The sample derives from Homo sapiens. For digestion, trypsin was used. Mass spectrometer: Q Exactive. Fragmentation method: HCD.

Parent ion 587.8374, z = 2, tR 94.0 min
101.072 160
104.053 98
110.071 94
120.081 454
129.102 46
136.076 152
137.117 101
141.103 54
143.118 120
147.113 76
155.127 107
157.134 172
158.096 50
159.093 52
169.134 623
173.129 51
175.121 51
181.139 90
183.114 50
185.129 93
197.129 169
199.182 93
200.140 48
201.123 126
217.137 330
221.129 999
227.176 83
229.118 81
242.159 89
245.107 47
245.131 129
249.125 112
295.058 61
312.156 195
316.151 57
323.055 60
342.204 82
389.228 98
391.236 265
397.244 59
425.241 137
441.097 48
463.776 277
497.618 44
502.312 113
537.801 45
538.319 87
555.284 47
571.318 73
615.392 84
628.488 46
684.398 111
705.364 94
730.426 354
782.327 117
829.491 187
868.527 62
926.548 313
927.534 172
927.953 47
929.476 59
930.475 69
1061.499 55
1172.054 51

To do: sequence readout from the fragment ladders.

Neutral precursor mass: 1173.660 Da, from m/z 587.8374 at charge 2+.

y series, reading in from the C-terminus, initial value water plus a proton (19.018):
y1 155.127: +136.109 = K(+8.01)
y2 242.159: +87.032 = S
y3 389.228: +147.069 = F
y4 502.312: +113.084 = L/I
y5 615.392: +113.080 = L/I
y6 730.426: +115.034 = D
y7 829.491: +99.065 = V
y8 926.548: +97.057 = P
Interval from the last y ion to the full peptide (MH+): 248.12 = a gap consistent with F + T

Together the steps give (248.12 Da)PVDLLFSK(+8.01), with each open stretch written as its mass. L is written for L/I.

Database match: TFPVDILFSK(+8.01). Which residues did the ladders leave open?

248.12: TF, 248.116 by calculation
The peptide's calculated mass is 1173.653 Da.

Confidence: 0.90
Peaks accounted for:
- 155.127: y1+
- 242.159: y2+
- 389.228: y3+
- 502.312: y4+
- 615.392: y5+
- 730.426: y6+
- 829.491: y7+
- 926.548: y8+
- 463.776: y8++
- 249.125: b2+
- 137.117: y1-H2O+
- 221.129: a2+
- 312.156: internal PVD
- 342.204: internal DIL
- 425.241: internal PVDI
- 120.081: Imm-F